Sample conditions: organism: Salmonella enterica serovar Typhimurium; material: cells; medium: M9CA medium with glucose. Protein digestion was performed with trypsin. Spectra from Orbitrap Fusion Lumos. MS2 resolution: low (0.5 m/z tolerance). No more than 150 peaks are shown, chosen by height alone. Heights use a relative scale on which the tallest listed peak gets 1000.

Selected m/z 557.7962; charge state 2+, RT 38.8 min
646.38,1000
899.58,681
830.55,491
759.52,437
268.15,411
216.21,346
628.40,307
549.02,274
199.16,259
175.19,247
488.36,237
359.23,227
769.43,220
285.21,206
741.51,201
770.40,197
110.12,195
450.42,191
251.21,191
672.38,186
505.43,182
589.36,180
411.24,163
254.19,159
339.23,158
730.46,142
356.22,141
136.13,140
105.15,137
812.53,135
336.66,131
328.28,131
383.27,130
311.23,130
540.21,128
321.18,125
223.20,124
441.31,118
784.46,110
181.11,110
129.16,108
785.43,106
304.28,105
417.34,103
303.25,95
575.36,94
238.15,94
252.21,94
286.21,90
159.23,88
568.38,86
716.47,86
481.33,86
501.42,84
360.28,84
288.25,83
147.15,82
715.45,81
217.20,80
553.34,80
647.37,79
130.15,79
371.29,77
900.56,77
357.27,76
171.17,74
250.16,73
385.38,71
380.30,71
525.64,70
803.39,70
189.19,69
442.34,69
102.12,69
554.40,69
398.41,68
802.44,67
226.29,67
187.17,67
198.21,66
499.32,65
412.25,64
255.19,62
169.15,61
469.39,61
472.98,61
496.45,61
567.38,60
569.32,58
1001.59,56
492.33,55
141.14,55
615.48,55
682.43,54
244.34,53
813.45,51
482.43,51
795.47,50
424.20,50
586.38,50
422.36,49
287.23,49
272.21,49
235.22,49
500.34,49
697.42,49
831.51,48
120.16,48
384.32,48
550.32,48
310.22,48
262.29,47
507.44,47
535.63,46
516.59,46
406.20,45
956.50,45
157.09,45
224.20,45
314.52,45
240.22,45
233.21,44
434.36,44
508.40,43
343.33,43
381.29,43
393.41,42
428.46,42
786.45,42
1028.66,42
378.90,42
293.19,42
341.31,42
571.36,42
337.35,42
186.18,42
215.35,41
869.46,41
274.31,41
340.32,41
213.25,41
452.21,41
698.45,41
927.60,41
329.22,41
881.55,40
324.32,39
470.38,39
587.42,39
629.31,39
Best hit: SQS(-18.01)ALGTAIER, more likely than not
Neutral mass: 1113.578 Da
Ion assignments: 175.19 -> y1, 198.21 -> b2-H2O, 199.16 -> b2-NH3, 216.21 -> b2, 268.15 -> b3-NH3, 285.21 -> b3, 304.28 -> y2, 328.28 -> a4, 339.23 -> b4-NH3, 356.22 -> b4, 417.34 -> y3, 441.31 -> a5 or y9-H2O++, 450.42 -> y9++, 469.39 -> b5, 488.36 -> y4, 549.02 -> precursor-H2O++, 571.36 -> y5-H2O, 589.36 -> y5, 646.38 -> y6, 647.37 -> y6 isotope, 741.51 -> y7-H2O, 759.52 -> y7, 812.53 -> y8-H2O, 830.55 -> y8, 831.51 -> y8 isotope, 881.55 -> y9-H2O, 899.58 -> y9, 900.56 -> y9 isotope